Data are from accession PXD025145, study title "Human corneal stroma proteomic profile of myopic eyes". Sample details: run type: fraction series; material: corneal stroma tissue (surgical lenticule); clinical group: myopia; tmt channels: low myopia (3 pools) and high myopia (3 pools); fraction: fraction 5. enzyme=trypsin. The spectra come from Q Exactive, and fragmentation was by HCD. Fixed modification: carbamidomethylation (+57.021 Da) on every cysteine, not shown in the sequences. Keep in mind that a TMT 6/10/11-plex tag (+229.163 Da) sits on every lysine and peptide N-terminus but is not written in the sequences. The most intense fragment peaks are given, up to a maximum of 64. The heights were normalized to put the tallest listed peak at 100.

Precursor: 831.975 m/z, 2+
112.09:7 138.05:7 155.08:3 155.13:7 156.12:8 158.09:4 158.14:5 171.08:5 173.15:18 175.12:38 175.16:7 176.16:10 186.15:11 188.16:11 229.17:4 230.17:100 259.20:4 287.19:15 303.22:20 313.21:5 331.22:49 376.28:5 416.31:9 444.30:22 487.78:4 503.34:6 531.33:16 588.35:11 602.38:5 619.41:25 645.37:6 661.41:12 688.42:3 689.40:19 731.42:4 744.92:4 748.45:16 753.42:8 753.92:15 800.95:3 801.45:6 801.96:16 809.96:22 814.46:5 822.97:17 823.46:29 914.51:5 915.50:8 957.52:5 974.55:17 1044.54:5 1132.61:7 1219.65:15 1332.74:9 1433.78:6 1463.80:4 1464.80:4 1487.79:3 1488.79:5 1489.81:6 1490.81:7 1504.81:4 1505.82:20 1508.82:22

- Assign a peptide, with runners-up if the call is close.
  TLSGTPEESKR 99%

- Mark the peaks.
  immonium R-NH3 112.09 | y1-NH3 158.09 | y1 175.12 | tag ion 230.17 | a1 303.22 | b1 331.22 | a2 416.31 | b2 444.30 | y6++ 487.78 | a3 503.34 | b3 531.33 | b4 588.35 | y3-NH3 602.38 | y3 619.41 | a5 661.41 | b5 689.40 | y4-NH3 731.42 | b10++ 744.92 | y4 748.45 | parent-H2O++ 822.97 | parent-NH3++ 823.46 | b7 915.50 | y6-NH3 957.52 | y6 974.55 | b8 1044.54 | y8 1132.61 | y9 1219.65 | y10 1332.74